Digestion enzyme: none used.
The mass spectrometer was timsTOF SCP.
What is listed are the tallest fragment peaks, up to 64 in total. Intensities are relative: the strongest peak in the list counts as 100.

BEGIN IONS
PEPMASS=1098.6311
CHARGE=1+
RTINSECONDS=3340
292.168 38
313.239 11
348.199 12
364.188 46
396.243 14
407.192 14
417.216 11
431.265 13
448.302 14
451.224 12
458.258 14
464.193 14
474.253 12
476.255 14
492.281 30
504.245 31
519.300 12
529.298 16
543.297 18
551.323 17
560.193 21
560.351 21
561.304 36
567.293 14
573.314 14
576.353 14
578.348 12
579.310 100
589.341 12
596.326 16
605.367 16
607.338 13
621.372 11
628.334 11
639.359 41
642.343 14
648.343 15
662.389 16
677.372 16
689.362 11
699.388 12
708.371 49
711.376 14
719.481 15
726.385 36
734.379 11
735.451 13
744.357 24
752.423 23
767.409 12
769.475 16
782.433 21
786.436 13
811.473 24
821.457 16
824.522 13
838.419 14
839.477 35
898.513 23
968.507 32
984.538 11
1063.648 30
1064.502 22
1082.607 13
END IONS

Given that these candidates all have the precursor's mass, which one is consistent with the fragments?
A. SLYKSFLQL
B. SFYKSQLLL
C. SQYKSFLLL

Candidate A, SLYKSFLQL.

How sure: 99%
Annotated peaks: [(348.199, "int(SFL)"), (364.188, "b3"), (474.253, "b4-H2O"), (476.255, "int(SFLQ)"), (492.281, "b4"), (551.323, "a5"), (561.304, "b5-H2O"), (579.310, "b5"), (589.341, "y5-H2O"), (607.338, "y5"), (708.371, "b6-H2O"), (726.385, "b6"), (735.451, "y6"), (811.473, "a7"), (821.457, "b7-H2O"), (839.477, "b7"), (898.513, "y7")]